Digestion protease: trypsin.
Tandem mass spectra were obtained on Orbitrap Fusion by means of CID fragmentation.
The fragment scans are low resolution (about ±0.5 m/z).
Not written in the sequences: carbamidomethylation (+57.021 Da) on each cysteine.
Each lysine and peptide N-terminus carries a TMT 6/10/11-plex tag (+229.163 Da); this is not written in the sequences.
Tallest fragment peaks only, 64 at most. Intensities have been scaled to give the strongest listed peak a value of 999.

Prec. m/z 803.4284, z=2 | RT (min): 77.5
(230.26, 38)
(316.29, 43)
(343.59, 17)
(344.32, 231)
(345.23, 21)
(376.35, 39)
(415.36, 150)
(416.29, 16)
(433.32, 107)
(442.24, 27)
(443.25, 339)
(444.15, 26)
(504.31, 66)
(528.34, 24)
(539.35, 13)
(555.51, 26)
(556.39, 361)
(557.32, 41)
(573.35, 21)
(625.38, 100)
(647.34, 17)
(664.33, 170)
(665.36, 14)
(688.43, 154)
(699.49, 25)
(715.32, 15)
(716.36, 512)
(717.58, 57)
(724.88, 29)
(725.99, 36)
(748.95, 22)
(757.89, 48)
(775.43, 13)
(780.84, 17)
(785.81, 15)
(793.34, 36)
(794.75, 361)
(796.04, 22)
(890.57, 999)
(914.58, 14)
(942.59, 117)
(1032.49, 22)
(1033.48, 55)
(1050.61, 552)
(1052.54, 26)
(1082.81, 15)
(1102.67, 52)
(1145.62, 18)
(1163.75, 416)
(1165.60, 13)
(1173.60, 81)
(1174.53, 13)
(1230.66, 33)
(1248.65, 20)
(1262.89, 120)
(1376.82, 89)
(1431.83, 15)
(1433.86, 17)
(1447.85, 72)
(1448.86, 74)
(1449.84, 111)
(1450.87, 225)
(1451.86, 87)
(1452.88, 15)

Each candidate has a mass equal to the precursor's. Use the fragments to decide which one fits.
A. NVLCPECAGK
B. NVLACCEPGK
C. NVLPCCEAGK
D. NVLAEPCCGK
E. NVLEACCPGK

A.

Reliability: 99%
What each peak is: 316.29 is a1 | 344.32 is b1 | 376.35 is y1 | 415.36 is a2 or y2-H2O | 433.32 is y2 | 443.25 is b2 | 444.15 is b2 isotope | 504.31 is y3 | 528.34 is a3 | 539.35 is b3-NH3 | 556.39 is b3 | 557.32 is b3 isotope | 573.35 is y8-H2O 2+ | 664.33 is y4 | 665.36 is y4 isotope | 688.43 is a4 | 699.49 is b4-NH3 | 716.36 is b4 | 793.34 is y5 | 794.75 is precursor-H2O 2+ | 890.57 is y6 | 942.59 is b6 | 1032.49 is y7-H2O | 1033.48 is y7-NH3 | 1050.61 is y7 | 1102.67 is b7 | 1163.75 is y8 | 1173.60 is b8 | 1174.53 is b8 isotope | 1230.66 is b9 | 1262.89 is y9